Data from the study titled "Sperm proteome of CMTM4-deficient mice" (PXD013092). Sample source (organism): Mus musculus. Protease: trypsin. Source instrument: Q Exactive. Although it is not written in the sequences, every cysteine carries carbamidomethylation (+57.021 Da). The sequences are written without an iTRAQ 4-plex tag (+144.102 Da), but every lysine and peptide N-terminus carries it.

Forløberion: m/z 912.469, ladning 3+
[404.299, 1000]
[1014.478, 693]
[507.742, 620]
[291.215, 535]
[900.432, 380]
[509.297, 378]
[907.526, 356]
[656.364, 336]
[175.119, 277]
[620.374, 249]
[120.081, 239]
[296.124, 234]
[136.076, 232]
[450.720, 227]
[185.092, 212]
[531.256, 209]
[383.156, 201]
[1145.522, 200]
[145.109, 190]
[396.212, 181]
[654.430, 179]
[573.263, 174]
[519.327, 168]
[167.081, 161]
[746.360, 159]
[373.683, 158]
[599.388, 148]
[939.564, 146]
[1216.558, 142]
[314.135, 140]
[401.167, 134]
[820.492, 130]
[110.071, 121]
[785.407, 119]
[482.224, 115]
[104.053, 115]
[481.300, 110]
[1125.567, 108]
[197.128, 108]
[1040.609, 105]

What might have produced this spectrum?
HNLFEDNMALPSESVSSLTDLK [90%]

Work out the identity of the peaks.
291.215 -> y1+; 404.299 -> y2+; 519.327 -> y3+; 620.374 -> y4+; 820.492 -> y6+; 907.526 -> y7+; 396.212 -> b2+; 509.297 -> b3+; 656.364 -> b4+; 785.407 -> b5+; 900.432 -> b6+; 450.720 -> b6++; 1014.478 -> b7+; 507.742 -> b7++; 1145.522 -> b8+; 573.263 -> b8++; 1216.558 -> b9+; 481.300 -> a3+; 167.081 -> internal-PS-H2O; 185.092 -> internal-PS; 296.124 -> internal-PSE-H2O; 314.135 -> internal-PSE; 401.167 -> internal-PSES; 104.053 -> imm. M; 110.071 -> imm. H; 120.081 -> imm. F; 145.109 -> intact tag

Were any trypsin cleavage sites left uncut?
There are none.

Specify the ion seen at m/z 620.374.
m/z 620.374 is identified as y4+, representing the last 4 residues (TDLK), charge 1+.

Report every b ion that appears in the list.
b2, b3, b4, b5, b6, b7, b8 and b9.